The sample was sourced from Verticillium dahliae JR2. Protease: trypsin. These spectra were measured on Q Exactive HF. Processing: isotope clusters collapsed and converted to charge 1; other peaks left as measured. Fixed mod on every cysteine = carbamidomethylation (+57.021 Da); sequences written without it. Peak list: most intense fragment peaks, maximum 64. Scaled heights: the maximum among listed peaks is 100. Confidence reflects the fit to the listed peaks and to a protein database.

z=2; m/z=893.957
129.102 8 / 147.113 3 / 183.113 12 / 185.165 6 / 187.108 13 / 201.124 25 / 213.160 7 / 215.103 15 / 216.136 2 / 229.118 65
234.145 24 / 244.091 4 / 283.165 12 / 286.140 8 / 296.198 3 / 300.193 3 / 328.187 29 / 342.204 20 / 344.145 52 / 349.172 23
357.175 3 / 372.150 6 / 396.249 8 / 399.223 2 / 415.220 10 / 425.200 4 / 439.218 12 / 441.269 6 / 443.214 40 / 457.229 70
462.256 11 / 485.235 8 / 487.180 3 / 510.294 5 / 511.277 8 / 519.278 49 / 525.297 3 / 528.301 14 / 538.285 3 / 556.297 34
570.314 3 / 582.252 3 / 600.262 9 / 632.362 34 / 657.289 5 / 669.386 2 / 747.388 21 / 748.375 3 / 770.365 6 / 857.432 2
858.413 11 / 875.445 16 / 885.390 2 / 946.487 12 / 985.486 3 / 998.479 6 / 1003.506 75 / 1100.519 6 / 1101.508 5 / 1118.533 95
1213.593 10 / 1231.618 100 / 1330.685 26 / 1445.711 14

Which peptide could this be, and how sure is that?
LDLDVLDGAQDLGLDSK - 0.99

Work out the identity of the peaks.
y12+ = 1231.62, y11+ = 1118.53, y10+ = 1003.51, b4+ = 457.23, b2+ = 229.12, int. DLD = 344.15, y5+ = 519.28, int. DLDV = 443.21, y6+ = 632.36, b5+ = 556.30, int. LDV = 328.19, y13+ = 1330.69, a2+ = 201.12, y2+ = 234.15, y3+ = 349.17, y7+ = 747.39, b3+ = 342.20, y8+ = 875.45, int. DV = 215.10, a5+ = 528.30, y14+ = 1445.71, int. DV-CO = 187.11, y9+ = 946.49, b4-H2O+ = 439.22, y8-NH3+ = 858.41, y4+ = 462.26, y1-H2O+ = 129.10, int. LDG = 286.14, int. VL = 213.16, int. VL-CO = 185.17, int. DGAQ = 372.15, y11-H2O+ = 1100.52, int. LDVL = 441.27, y11-NH3+ = 1101.51, int. QD = 244.09, int. QDL = 357.18, y1+ = 147.11, b5-H2O+ = 538.29, b6+ = 669.39, int. DLGL = 399.22, y8-H2O+ = 857.43, y2-H2O+ = 216.14

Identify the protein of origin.
nitric oxide dioxygenase (BJF96_g9975, A0A2J8EPV9), residues 400 to 416; it is shared, with other genes numbering 1.

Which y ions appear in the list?
y1, y2, y3, y4, y5, y6, y7, y8, y9, y10, y11, y12, y13 and y14.